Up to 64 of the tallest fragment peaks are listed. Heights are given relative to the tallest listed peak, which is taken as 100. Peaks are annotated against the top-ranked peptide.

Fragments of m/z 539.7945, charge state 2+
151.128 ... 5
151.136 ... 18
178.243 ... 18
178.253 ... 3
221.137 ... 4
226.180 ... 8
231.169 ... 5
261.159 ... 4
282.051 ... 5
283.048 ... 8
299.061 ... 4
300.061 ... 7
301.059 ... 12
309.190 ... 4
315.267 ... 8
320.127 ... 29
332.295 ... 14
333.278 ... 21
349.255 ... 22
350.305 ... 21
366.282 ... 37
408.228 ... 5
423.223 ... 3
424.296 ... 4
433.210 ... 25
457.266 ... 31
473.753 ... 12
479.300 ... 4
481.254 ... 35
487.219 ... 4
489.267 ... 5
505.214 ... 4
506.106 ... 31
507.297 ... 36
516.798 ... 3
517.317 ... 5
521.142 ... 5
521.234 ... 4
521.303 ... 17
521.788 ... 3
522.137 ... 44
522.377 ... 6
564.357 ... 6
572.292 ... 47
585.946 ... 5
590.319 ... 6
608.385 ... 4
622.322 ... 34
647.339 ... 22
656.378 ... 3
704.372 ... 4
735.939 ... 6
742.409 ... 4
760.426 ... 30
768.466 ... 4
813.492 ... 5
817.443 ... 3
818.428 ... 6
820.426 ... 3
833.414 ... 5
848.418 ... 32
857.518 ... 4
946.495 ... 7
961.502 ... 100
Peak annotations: 231.169 (y2), 261.159 (b2), 408.228 (b3), 457.266 (y4), 479.300 (a4), 507.297 (b4), 572.292 (y5), 622.322 (b5), 818.428 (y7), 820.426 (a7), 848.418 (b7), 961.502 (b8)
Plausible peptides:
- FLFVDPELV - confident, 99%
Modified residues: none
Error: -0.2 ppm
Bonds covered: 6 of 8
Protein match: Phosphoinositide 3-kinase regulatory subunit 6 (PIK3R6, Q5UE93)
Position in protein: 156-164
Precursor neutral mass: 1077.574 Da

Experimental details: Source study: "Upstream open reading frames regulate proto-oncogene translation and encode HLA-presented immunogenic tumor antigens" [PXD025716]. The sample derives from Homo sapiens. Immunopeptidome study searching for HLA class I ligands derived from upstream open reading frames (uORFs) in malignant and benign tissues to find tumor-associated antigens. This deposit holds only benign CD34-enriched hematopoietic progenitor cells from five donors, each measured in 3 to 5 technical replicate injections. Recorded for this sample: material: CD34-enriched hematopoietic progenitor cells from mobilized blood; clinical group: benign (no hematological malignancy); extract: HLA class I peptides (W6/32 immunoaffinity); method: nano-LC-MS/MS, Orbitrap Fusion Lumos, CID, positive. Digestion protocol: none (no protease). Fragmentation by CID.